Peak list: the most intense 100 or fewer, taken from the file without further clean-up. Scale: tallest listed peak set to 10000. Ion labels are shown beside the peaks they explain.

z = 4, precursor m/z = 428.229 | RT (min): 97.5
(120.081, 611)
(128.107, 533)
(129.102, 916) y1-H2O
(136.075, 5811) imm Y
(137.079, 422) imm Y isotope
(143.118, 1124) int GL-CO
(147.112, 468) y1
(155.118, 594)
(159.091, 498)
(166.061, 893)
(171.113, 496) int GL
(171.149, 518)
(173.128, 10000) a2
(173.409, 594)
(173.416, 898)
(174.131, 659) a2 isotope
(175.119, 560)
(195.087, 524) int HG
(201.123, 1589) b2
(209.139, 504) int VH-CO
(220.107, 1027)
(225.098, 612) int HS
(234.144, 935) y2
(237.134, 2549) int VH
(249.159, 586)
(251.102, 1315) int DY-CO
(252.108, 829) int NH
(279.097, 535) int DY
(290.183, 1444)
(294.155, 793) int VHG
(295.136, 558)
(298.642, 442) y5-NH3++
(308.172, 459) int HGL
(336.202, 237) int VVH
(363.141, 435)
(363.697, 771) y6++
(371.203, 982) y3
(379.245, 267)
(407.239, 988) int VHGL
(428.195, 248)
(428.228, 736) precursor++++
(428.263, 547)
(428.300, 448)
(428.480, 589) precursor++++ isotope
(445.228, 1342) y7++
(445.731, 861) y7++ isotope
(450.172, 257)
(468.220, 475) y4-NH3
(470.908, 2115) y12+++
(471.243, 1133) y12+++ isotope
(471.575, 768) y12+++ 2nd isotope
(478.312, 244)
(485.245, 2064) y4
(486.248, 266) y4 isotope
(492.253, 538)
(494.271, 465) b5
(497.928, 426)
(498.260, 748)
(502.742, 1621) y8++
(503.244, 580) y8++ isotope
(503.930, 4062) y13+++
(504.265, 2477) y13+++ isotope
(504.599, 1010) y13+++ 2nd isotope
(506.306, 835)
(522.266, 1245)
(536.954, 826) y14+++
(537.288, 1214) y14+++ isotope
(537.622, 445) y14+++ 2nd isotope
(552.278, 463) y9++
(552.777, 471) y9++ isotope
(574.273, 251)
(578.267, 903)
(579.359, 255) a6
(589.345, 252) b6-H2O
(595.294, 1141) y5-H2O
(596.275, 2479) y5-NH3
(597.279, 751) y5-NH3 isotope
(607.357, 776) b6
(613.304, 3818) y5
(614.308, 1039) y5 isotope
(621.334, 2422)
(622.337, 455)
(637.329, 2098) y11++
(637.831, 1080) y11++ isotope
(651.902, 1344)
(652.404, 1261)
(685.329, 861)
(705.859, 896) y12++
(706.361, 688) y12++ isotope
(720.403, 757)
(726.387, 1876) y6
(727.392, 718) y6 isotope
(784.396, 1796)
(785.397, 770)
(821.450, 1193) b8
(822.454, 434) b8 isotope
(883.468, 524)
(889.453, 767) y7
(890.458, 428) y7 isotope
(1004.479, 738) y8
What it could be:
  TVVHGLVDYIQNHSK | near certain, 99%
Formula: C76H120N22O23
Monoisotopic mass: 1708.8897 Da
Share of listed intensity explained: 75%
Cleavages seen: 14 of 14
Protein's organism: Homo sapiens
Neutral mass: 1708.887 Da
Stretches of unproven order: none

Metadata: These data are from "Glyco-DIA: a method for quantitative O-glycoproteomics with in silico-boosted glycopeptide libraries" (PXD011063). The sample originates from Homo sapiens. Sample details: material: cells; extract: tryptic digest, VVA lectin enrichment (Tn glycopeptides). The proteins had been digested by trypsin. Mass spectrometer: Orbitrap Fusion. Fragmentation method: HCD.